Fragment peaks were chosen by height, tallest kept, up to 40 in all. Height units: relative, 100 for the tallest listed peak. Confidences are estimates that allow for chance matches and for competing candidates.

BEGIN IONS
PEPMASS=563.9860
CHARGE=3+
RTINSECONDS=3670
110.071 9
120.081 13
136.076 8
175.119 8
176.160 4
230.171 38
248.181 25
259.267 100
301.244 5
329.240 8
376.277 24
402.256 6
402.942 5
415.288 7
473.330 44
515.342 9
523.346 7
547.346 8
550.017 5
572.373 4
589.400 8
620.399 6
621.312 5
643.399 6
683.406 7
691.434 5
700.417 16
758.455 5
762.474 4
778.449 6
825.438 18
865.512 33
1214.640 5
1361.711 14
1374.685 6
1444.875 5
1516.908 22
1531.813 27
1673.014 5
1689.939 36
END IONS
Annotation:
  175.119 y1 +R
  589.400 y3 +GK(tmt)
  865.512 y5 +FE
  1214.640 y8 +AYD
  1361.711 y9 +F
  329.240 b1 +(tmt)-V
  547.346 b3 +FA
  825.438 b5 +YD
  572.373 y3-NH3
  301.244 a1
  1689.939 parent
  120.081 F immonium
  136.076 Y immonium
  230.171 whole tag
Top candidate: (tmt)-VFAYDFEGK(tmt)R
Reliability: 0.99
PTMs: a TMT 6/10/11-plex tag on the N-terminus and a TMT 6/10/11-plex tag on K9
Precursor error: +4.1 ppm
Backbone bonds with an ion: 6 of 9

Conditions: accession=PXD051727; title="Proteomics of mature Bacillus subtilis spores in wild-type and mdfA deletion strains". Origin (species): Bacillus subtilis PY79. The sample: strain: PY79; material: mature spores; extract: high pH reversed-phase peptide fraction; fraction: 7. The peptides come from proteins digested with trypsin. The peptides were measured on Orbitrap Fusion.